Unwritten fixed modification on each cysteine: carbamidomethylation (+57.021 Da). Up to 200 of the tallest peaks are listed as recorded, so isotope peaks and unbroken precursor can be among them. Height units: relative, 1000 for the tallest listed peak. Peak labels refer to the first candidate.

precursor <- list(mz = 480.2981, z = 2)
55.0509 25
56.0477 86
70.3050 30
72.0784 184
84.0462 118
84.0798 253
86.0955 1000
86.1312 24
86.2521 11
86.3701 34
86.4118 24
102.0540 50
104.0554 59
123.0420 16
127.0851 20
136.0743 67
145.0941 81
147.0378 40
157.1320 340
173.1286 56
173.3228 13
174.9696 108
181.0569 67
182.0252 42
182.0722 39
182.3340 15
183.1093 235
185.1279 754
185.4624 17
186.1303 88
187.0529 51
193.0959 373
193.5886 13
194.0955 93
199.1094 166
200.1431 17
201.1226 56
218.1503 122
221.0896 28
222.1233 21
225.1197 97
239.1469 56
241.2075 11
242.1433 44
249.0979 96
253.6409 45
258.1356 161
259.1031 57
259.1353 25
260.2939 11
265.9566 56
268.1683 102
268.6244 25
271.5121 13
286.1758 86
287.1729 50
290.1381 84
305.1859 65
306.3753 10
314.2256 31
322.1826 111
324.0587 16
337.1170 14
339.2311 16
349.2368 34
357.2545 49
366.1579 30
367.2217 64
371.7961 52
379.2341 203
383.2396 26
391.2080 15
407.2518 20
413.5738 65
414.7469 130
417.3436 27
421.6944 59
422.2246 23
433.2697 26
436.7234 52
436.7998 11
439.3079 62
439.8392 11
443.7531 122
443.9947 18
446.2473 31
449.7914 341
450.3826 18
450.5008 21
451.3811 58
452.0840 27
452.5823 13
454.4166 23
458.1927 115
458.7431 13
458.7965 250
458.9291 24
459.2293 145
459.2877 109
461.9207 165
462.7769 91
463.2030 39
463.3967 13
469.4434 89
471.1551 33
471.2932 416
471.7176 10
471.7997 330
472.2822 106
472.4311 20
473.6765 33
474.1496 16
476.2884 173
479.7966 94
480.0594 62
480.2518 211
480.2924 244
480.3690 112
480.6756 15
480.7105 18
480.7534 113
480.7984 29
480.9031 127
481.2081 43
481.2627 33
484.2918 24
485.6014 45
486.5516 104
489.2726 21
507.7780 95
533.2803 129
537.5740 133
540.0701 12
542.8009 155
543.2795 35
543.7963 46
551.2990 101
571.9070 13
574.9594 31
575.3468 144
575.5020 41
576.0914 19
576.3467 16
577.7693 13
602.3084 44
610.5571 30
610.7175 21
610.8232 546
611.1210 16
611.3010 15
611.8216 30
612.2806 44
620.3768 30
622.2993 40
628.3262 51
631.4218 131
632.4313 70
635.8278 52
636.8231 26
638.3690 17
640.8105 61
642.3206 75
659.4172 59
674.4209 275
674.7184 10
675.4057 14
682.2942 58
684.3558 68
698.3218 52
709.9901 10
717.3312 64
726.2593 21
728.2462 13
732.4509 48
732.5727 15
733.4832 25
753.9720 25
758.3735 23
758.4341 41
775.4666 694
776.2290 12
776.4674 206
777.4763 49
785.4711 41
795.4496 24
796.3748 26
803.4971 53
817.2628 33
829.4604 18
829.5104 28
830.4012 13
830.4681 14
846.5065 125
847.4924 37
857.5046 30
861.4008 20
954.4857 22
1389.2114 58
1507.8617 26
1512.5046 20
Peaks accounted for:
- 86.0955: imm(L/I)
- 185.1279: b2
- 775.4666: y7
- 471.2932: p-H2O²⁺
- 157.1320: a2
- 674.4209: y6
- 84.0798: imm(K-NH3)
- 776.4674: y7+i
- 379.2341: y7-H2O²⁺
- 72.0784: imm(V)
- 476.2884: y4
- 575.3468: y5
- 414.7469: y8-H2O²⁺
- 846.5065: y8
- 218.1503: y2
- 268.1683: b3-H2O
- 186.1303: b2+i
- 286.1758: b3
- 305.1859: y3
- 201.1226: y2-NH3
- 287.1729: y3-H2O
- 777.4763: y7+2i
- 758.4341: y7-NH3
- 407.2518: b8²⁺
- 576.3467: y5+i
Hits:
1. IATVVK(carb)SAK: very likely, 90%
Monoisotopic mass: 958.5811 Da
Mass error: +0.5 ppm
Share of listed intensity explained: 35%
Precursor neutral mass: 958.582 Da

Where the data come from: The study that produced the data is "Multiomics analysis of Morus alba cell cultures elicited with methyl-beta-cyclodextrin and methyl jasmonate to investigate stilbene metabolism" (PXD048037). Biological source: Morus alba. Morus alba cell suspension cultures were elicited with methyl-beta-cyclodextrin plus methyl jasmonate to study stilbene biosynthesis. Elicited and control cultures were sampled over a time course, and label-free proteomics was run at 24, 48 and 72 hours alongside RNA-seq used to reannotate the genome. Experimental condition: material: suspension culture cells; extract: total protein, phenol extraction, tryptic digest. The digestion used trypsin. The mass spectrometer used was 6550 iFunnel Q-TOF LC/MS, with CID as the fragmentation method.